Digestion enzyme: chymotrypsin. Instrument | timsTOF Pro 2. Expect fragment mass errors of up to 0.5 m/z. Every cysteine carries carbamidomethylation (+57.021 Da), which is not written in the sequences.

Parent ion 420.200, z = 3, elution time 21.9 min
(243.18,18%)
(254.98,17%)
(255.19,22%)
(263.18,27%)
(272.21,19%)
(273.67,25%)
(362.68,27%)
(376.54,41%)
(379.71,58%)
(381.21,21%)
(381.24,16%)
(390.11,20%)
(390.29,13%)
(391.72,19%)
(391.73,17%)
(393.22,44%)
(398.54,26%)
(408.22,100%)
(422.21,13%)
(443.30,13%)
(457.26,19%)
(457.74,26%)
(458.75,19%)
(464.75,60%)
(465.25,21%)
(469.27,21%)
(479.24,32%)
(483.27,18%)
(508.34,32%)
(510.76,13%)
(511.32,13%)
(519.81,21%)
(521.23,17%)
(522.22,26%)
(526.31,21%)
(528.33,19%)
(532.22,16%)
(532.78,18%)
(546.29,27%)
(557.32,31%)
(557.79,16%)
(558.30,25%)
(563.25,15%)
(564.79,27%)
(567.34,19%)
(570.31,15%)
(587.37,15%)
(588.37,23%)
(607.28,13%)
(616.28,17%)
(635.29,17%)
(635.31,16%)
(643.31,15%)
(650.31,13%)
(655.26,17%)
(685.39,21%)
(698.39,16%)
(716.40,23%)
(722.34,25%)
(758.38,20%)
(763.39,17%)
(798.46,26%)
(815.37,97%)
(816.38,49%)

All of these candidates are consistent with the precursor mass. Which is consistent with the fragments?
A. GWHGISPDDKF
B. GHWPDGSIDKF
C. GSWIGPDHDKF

It's C: GSWIGPDHDKF.

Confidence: very strong
Peak labels: 408.22 -> y7 2+, 815.37 -> y7, 464.75 -> y8 2+, 379.71 -> y6 2+, 816.38 -> y7 13C, 546.29 -> y4, 758.38 -> y6, 483.27 -> b9 2+ or b5-H2O, 557.79 -> y9 2+